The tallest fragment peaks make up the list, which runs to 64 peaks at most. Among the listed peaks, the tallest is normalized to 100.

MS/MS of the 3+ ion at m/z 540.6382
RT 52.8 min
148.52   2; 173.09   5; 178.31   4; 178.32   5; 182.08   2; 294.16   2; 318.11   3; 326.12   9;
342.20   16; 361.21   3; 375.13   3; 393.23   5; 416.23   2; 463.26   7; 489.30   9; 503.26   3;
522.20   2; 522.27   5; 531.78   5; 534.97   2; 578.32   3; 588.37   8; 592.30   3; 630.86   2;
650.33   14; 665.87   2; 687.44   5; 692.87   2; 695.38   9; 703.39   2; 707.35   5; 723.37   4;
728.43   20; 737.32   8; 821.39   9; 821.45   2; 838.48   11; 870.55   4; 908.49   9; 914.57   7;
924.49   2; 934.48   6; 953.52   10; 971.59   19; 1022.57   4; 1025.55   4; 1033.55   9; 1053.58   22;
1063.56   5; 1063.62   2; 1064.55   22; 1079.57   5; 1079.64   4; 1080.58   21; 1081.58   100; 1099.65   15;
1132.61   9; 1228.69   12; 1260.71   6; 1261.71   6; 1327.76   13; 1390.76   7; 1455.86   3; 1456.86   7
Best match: TIEKVVINGQEVKY
Probability: 99%
PTMs: none; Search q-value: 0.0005; Protein's organism: Homo sapiens; Residues the ladder does not order: T1-I2
Labelled peaks: c13++ at 728.43, c9+ at 971.59, c10+ at 1099.65, z5+ at 650.33, c12+ at 1327.76, c11+ at 1228.69, z7+ at 821.39, z10+ at 1132.61, c4+ at 489.30, z12++ at 695.38, z9+ at 1033.55, c5+ at 588.37, c8+ at 914.57, z12+H+ at 1390.76, z11+H+ at 1261.71, z8+ at 934.48, z11+ at 1260.71, z3+ at 393.23, c6+ at 687.44, z6+ at 707.35, z4+ at 522.27, y6+ at 723.37, c13+ at 1455.86, c3+ at 361.21, z2+ at 294.16, y12++ at 703.39, precursor-NH3+++ at 534.97, y1+ at 182.08, z11++ at 630.86

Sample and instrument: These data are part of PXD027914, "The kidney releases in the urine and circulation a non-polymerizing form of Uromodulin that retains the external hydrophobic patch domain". Taxonomy: Homo sapiens. Sample conditions: method: Orbitrap Fusion Lumos, chymotrypsin digest, EThcD. Proteins were subjected to digestion with chymotrypsin. Fragmentation: EThcD.